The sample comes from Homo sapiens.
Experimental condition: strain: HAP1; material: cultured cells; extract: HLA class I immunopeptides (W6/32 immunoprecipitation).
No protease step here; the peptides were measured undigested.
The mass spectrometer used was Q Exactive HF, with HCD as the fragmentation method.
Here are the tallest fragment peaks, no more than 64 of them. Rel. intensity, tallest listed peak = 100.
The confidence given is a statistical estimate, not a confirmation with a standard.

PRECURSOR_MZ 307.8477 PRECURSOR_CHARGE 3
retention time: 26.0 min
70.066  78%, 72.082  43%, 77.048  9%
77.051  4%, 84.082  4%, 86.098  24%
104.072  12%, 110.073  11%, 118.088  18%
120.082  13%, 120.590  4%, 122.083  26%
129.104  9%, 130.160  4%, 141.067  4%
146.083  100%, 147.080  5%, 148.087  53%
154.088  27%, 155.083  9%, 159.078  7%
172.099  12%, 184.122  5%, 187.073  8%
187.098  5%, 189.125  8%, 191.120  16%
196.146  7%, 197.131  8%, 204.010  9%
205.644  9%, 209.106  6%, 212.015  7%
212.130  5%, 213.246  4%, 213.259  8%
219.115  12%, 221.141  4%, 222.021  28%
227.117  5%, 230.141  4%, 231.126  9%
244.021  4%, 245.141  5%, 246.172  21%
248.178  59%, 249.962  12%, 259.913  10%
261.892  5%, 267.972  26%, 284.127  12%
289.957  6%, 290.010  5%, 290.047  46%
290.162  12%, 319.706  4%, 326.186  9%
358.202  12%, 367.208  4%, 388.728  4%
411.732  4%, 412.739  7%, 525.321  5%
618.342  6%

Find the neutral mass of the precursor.
Subtract 1.00728 from the m/z and multiply the result by 3: 920.521 Da.

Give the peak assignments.
70.07,Imm-P
72.08,Imm-V
84.08,Imm-K-NH3
86.10,Imm-L/I
110.07,Imm-H
118.09,y1
155.08,b2
189.13,y2
284.13,b3
290.16,b6-NH3++
319.71,y6++
326.19,y3
358.20,b7-H2O++
367.21,b7++
412.74,y8++
525.32,y5

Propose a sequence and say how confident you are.
PGELAKHAV
Posterior probability: 0.99

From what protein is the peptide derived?
Histone H2B type 3-B (H2BC26, Q8N257), residues 104 to 112; it is shared, with other genes numbering 15.